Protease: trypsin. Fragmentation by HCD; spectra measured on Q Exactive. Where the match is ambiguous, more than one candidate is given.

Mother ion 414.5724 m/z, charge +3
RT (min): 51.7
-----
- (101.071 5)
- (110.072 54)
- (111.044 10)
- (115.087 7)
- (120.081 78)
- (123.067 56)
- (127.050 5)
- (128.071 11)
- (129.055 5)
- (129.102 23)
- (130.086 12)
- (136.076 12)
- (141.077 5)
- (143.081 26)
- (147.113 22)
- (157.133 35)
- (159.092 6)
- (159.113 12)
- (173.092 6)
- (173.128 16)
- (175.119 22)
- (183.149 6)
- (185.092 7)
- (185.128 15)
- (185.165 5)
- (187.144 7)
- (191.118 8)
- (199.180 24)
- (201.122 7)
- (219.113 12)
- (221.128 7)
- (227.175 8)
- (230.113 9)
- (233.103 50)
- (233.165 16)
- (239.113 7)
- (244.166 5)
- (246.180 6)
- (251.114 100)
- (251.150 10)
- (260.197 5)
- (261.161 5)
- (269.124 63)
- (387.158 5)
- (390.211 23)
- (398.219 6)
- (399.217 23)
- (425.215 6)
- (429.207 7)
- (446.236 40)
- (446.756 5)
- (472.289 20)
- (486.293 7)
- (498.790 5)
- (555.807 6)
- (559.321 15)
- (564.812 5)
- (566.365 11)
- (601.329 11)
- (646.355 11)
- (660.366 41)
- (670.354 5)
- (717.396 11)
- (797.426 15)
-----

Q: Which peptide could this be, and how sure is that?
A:
#1 LAFLHTLPSSR [0.99]

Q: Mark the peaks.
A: 175.119 -> y1, 446.236 -> y4, 559.321 -> y5, 660.366 -> y6, 797.426 -> y7, 399.217 -> y7^2, 564.812 -> y10^2, 185.128 -> b2, 123.067 -> y2-17^2, 429.207 -> y4-17, 390.211 -> y7-18^2, 446.756 -> y8-18^2, 555.807 -> y10-18^2, 157.133 -> a2, 185.092 -> int(PS), 191.118 -> int(AF-28), 219.113 -> int(AF), 233.165 -> int(FL-28), 239.113 -> int(HT), 251.150 -> int(LH), 261.161 -> int(FL), 398.219 -> int(FLH), 110.072 -> imm H, 120.081 -> imm F

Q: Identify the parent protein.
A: Rac GTPase-activating protein 1 (tum, Q9N9Z9), residues 119 to 129.

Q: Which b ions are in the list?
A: b2.

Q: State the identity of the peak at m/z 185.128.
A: m/z 185.128 is labelled b2, which refers to the first 2 residues (LA), charge 1+.